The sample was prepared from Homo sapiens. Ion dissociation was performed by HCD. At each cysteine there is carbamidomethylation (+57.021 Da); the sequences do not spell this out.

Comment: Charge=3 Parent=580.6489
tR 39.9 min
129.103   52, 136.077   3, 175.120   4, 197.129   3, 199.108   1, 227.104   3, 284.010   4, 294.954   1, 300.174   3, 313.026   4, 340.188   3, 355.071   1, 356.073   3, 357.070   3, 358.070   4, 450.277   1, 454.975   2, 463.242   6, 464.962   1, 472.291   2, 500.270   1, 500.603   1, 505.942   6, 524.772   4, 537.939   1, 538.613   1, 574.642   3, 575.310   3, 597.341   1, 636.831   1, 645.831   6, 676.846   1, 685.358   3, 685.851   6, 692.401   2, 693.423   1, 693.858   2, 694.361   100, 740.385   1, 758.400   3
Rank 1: (pyro)-QIKPELYQGTGPGGRR
Estimated probability: 90%
Also possible: n/a
Modifications: cyclisation to pyroglutamate on the N-terminus
Matched intensity: 64%
Bond coverage: 7 of 15
Species: Homo sapiens
Order not shown by the fragments: Q1-I2, E5-L6, Y7-T10, G11-G13, G14-R15
Peak labels: 175.120 is y1, 300.174 is y6²⁺, 524.772 is y10²⁺, 645.831 is y12²⁺, 694.361 is y13²⁺, 463.242 is y13³⁺, 758.400 is y14²⁺, 505.942 is y14³⁺, 450.277 is b4, 692.401 is b6, 676.846 is b13²⁺, 740.385 is y8-NH3, 636.831 is y12-H2O²⁺, 685.358 is y13-H2O²⁺, 685.851 is y13-NH3²⁺, 197.129 is a2, 574.642 is precursor-H2O³⁺, 199.108 is internal PE-CO, 227.104 is internal PE, 340.188 is internal PEL, 136.077 is immonium Y